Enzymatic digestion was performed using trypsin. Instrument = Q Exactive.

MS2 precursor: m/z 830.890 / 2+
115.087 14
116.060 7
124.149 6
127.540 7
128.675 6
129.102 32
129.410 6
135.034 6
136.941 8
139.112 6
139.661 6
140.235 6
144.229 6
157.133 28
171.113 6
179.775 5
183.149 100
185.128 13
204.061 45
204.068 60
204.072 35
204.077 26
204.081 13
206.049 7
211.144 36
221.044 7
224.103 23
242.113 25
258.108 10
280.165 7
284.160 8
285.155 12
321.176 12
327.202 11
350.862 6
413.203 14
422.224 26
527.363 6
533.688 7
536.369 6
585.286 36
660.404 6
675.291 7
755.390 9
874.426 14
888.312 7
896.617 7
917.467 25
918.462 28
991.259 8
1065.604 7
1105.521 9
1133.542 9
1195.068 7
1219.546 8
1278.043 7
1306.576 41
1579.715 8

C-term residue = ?
K (lysine).

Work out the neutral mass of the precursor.
1659.765 Da, the result of (m/z minus 1.00728) times 2.

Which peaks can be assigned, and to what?
y1-H2O: 129.102
b3-H2O: 224.103
b3: 242.113
y3: 321.176
int PLSD: 413.203
y4: 422.224
y5: 585.286
y7: 755.390
y8: 918.462
y11: 1219.546
y12: 1306.576

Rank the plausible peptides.
  GSPLSDGEYAVYTSSK: 0.99